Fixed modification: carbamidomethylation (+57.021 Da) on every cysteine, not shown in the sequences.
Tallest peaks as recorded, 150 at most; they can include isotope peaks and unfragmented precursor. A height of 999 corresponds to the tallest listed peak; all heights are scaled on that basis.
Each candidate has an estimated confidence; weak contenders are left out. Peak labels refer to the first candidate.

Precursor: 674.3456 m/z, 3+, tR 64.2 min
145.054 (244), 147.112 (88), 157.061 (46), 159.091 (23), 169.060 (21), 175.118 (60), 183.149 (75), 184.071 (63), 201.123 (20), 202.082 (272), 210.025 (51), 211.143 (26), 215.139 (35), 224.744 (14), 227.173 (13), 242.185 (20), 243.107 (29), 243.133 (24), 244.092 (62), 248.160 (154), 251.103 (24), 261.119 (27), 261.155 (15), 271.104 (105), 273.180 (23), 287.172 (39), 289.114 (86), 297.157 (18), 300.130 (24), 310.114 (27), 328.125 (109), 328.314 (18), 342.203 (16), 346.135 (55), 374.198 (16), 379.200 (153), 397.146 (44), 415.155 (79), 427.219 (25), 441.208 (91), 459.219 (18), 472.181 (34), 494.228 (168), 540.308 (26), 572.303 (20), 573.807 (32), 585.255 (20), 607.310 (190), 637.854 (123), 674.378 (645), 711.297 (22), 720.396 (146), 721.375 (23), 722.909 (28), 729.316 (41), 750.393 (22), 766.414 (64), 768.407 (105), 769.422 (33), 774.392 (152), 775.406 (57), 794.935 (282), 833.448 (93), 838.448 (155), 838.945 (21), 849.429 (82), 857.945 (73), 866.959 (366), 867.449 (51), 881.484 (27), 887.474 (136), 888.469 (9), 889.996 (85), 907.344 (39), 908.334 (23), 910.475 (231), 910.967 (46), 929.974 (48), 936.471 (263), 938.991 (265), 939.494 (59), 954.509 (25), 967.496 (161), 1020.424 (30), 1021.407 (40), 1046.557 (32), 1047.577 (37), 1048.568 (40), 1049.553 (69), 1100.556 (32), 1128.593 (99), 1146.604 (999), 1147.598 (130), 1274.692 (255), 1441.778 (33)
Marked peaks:
147.112	y1 +K
248.160	y2 +T
379.200	y3 +M
494.228	y4 +D
607.310	y5 +L
720.396	y6 +I
849.429	y7 +E
936.471	y8 +S
1049.553	y9 +L
1146.604	y10 +P
573.807	y10^2
1274.692	y11 +K
637.854	y11^2
722.909	y13^2 +GI
794.935	y15^2 +GS
838.448	y16^2 +S
866.959	y17^2 +G
910.475	y18^2 +S
938.991	y19^2 +G
967.496	y20^2 +G
202.082	b3 +SGG
289.114	b4 +S
346.135	b5 +G
1128.593	y10-18
929.974	y19-18^2
184.071	b3-18
271.104	b4-18
328.125	b5-18
415.155	b6-18
472.181	b7-18
729.316	b10-18
261.119	a4
183.149	int. PL-28
201.123	int. LS
211.143	int. PL
215.139	int. EI-28
227.173	int. IL
242.185	int. IK
243.133	int. EI
342.203	int. ILD
427.219	int. PLSE
838.945	y16^2 isotope
939.494	y19^2 isotope
Peptide candidates:
- SGGSGSGSGIKPLSEILDMTK 99%
Modifications: none
Molecular formula: C84H145N23O32S
Error: +0.1 ppm
Share of listed intensity explained: 64%
Bonds covered: 18 of 20
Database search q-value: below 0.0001
From protein: Uncharacterized protein (SMACR_04572, A0A8S9A1E0)
Residues: 137-157
Protein's organism: Sordaria macrospora
Neutral mass: 2020.015 Da
Stretches of unproven order: G7-S8, G9-I10

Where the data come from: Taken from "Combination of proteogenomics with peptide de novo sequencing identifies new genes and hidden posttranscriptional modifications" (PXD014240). This sample is of Sordaria macrospora origin. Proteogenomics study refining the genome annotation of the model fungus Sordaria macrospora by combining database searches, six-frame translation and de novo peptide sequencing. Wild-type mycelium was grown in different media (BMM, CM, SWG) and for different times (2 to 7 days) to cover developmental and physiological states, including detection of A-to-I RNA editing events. Sample details: strain: R19027 (wild type); genotype: wild type; genome: PRJNA391581; material: mycelium; time: 7 days; medium: BMM liquid medium; method: trypsin digestion, pH 8. Protein cleavage by trypsin.